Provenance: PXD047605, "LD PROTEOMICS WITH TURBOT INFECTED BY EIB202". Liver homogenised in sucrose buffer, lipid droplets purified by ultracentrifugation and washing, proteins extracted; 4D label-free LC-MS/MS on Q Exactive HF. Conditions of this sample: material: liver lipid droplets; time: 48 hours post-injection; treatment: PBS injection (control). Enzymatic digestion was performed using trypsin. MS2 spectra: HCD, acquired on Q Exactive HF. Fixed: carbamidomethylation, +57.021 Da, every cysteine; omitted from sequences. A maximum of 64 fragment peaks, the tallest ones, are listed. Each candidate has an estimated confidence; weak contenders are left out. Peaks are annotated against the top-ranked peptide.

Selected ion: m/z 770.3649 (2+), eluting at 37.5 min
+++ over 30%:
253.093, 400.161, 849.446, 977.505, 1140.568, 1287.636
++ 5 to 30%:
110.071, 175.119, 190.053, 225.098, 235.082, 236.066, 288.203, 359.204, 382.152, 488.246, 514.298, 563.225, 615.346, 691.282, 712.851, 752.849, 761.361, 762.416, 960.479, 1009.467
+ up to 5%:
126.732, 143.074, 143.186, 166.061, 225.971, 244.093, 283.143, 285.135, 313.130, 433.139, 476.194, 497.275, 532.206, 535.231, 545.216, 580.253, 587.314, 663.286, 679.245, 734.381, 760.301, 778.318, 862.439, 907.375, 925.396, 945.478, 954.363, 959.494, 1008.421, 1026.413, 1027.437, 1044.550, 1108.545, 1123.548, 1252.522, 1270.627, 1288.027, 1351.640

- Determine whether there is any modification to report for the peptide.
  No, there is none to report.

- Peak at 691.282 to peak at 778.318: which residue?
  Gap: 87.036 | Match: serine (S) | Residue mass: 87.032

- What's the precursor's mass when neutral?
  Take the m/z, subtract 1.00728, multiply what remains by 2, and you get 1538.715 Da.

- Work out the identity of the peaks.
  imm(H) 110.071
y1 175.119
a2 225.098
b2-H2O 235.082
b2 253.093
HF internal 285.135
y2 288.203
b3-H2O 382.152
b3 400.161
y4-NH3 497.275
y4 514.298
a4 535.231
b4-H2O 545.216
b4 563.225
y5 615.346
a5 663.286
b5 691.282
y11²⁺ 712.851
b6-H2O 760.301
precursor-H2O²⁺ 761.361
y6 762.416
b6 778.318
y7 849.446
b7-H2O 907.375
y8-H2O 959.494
y8-NH3 960.479
y8 977.505
b8-H2O 1008.421
y9-NH3 1123.548
y9 1140.568
b10 1252.522
y10 1287.636

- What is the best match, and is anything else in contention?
  DHFYQSFTPEIR [0.99]

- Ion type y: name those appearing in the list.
  y1, y2, y4, y5, y6, y7, y8, y9, y10 and y11.